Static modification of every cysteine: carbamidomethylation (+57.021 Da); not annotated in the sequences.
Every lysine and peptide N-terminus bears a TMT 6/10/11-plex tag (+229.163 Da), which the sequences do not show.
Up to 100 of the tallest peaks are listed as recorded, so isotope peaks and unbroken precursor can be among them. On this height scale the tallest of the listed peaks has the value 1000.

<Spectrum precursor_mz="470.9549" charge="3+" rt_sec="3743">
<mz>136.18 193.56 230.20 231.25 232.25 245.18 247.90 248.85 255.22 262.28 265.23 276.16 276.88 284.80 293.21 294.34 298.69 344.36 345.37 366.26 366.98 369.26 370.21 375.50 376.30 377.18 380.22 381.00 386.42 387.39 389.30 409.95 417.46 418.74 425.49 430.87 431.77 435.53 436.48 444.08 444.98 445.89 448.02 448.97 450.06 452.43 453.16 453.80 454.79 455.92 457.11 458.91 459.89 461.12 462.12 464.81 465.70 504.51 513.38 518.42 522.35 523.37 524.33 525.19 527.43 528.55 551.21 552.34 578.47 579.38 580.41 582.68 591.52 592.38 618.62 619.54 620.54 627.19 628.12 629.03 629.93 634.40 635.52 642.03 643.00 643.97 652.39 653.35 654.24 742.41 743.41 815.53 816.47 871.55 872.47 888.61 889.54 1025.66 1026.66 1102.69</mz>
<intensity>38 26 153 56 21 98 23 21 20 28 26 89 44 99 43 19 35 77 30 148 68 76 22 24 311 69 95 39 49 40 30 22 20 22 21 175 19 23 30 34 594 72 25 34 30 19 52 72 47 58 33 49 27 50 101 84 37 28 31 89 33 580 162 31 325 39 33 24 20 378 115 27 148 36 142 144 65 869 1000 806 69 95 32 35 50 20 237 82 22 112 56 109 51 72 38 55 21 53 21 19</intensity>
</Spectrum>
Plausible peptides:
  RPIYEFK, 99%
Formula: C62[13C]8H109N13[15N]2O15 | Monoisotopic mass: 1409.8437 Da | Bond coverage: 6 of 6 | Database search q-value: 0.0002 | Source protein: BTB/POZ domain-containing protein KCTD7 (KCTD7, Q96MP8) | Residues: 279-285 | Observed mass: 1409.843 Da
Ion assignments: y_1 = 376.30, y_2 = 523.37, y_3 = 652.39, y_4 = 815.53, y_5(2+) = 464.81, y_6 = 1025.66, y_6(2+) = 513.38, b_1 = 386.42, b_4(2+) = 380.22, b_5 = 888.61, b_5(2+) = 444.98, b_6(2+) = 518.42, y_3-H2O = 634.40, b_3-NH3 = 579.38, imm(Y) = 136.18, y_1 13C = 377.18, y_2 13C = 524.33, b_3-NH3 13C = 580.41, y_3-H2O 13C = 635.52, y_3 13C = 653.35, y_4 13C = 816.47, b_5 13C = 889.54, y_6 13C = 1026.66

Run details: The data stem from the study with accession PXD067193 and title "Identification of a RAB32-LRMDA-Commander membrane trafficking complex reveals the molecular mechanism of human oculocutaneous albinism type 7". Sample organism: Homo sapiens. The sample: material: GFP-trap pulldown from cultured cells; treatment: GFP-trap pull-down; method: TMT 10plex, high-pH fractionated, SPS-MS3, Proteome Discoverer result file. Digestion: trypsin. MS2 fragmentation method: CID. Fragment m/z values are accurate only to about 0.5.